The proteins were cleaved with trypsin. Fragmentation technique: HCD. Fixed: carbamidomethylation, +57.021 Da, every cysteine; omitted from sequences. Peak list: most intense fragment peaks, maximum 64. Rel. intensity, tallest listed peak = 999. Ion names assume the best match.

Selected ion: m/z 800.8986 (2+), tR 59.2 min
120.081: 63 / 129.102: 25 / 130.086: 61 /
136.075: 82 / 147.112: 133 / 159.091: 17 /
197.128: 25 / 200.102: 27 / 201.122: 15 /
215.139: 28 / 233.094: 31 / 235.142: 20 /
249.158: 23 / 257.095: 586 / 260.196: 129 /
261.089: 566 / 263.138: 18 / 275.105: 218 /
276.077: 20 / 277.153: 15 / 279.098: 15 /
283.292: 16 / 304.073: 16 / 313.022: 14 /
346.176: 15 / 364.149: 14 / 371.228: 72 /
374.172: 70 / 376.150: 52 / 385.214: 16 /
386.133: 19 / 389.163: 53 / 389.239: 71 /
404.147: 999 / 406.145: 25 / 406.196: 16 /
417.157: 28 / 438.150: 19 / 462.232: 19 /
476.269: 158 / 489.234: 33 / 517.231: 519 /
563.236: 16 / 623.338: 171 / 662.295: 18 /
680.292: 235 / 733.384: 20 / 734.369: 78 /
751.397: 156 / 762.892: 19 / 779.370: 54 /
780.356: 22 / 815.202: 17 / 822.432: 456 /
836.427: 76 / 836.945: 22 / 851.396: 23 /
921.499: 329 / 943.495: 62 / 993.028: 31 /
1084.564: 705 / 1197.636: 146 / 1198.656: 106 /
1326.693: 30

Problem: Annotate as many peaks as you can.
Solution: 147.112: y1 +K; 260.196: y2 +I; 389.239: y3 +E; 476.269: y4 +S; 623.338: y5 +F; 751.397: y6 +Q; 822.432: y7 +A; 921.499: y8 +V; 1084.564: y9 +Y; 1197.636: y10 +I; 1326.693: y11 +E; 275.105: b2 +[Acetyl]-TM; 404.147: b3 +E; 517.231: b4 +I; 680.292: b5 +Y; 779.370: b6 +V; 129.102: y1-18; 130.086: y1-17; 371.228: y3-18; 733.384: y6-18; 734.369: y6-17; 257.095: b2-18; 386.133: b3-18; 376.150: a3; 489.234: a4; 200.102: internal-AQ; 233.094: internal-ME-28; 235.142: internal-YV-28; 249.158: internal-IY-28; 261.089: internal-ME; 263.138: internal-YV; 277.153: internal-IY; 364.149: internal-FSE; 374.172: internal-MEI; 406.196: internal-EIY; 462.232: internal-YVAQ; 120.081: imm(F); 136.075: imm(Y)

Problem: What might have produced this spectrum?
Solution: [Acetyl]-TMEIYVAQFSEIK
Confidence in the match: very strong

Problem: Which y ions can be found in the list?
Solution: y1, y2, y3, y4, y5, y6, y7, y8, y9, y10 and y11.

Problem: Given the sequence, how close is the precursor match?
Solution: The error is -1.7 ppm relative to the theoretical m/z of 800.9000.